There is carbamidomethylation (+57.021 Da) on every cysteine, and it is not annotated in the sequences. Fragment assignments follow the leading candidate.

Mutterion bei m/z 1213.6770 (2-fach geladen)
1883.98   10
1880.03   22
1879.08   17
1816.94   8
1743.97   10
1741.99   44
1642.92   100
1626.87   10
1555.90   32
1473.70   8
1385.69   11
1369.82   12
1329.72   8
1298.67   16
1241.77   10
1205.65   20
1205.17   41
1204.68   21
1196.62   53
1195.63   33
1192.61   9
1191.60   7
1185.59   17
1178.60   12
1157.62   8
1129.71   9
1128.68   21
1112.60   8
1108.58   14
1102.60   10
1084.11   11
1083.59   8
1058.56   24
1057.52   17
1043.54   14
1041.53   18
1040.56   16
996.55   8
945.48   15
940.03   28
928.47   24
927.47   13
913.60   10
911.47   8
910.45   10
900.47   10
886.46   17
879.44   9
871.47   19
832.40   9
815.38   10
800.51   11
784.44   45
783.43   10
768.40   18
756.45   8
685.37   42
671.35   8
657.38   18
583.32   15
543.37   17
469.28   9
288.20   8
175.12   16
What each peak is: 175.12 -> y1, 288.20 -> y2, 543.37 -> y5, 800.51 -> y8, 913.60 -> y9, 1128.68 -> y11, 1241.77 -> y12, 1369.82 -> y13, 1555.90 -> y15, 1642.92 -> y16, 1741.99 -> y17, 1879.08 -> y18, 940.03 -> y18++, 996.55 -> y19++, 1083.59 -> y21++, 685.37 -> b6, 784.44 -> b7, 871.47 -> b8, 1057.52 -> b10, 1185.59 -> b11, 1298.67 -> b12, 1385.69 -> b13, 1626.87 -> b15, 1883.98 -> b18, 756.45 -> a7, 1204.68 -> precursor-H2O++, 1205.17 -> precursor-NH3++
Assignment: IFSSLHVSGEQLSQLTGVAAILR
How sure: 0.99
Mods: none; Calculated monoisotopic mass: 2425.3329 Da; Cleavages seen: 15 of 22; Protein's organism: Homo sapiens; Stretches of unproven order: I1-F2, G9-E10, T16-V18, A19-I21

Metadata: Biological source: Homo sapiens. Enzyme used for proteolysis: trypsin. Setup: Orbitrap Fusion, HCD.